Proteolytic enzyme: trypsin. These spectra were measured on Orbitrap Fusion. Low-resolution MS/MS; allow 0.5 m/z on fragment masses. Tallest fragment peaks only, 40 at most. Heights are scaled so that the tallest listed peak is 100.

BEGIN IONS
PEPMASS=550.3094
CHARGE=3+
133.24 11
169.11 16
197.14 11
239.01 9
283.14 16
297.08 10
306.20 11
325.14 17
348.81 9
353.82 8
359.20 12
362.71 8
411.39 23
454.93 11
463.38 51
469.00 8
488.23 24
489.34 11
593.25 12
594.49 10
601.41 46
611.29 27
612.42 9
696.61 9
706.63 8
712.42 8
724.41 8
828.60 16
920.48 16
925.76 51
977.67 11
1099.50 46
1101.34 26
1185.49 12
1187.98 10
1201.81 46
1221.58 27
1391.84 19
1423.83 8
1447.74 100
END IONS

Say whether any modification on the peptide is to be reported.
No modifications to list.

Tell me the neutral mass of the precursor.
1647.906 Da, from (m/z − 1.00728) × 3.

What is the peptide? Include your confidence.
RHETSLPVQLEALR
Estimated confidence: high, 99%

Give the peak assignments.
306.20	b5++
359.20	y3
362.71	b6++
411.39	b7++
454.93	b12+++ or y8-NH3++
463.38	y8++
488.23	y4
593.25	b5-H2O
601.41	y5
611.29	b5
612.42	b5 isotope
712.42	y6-NH3
724.41	b6
828.60	y7
920.48	b8

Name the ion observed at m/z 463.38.
The signal at m/z 463.38 is annotated y8++: the last 8 residues (PVQLEALR), charge 2+.

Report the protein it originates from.
Leucine-rich repeat serine/threonine-protein kinase 2 (LRRK2, Q5S007), residues 493 to 506.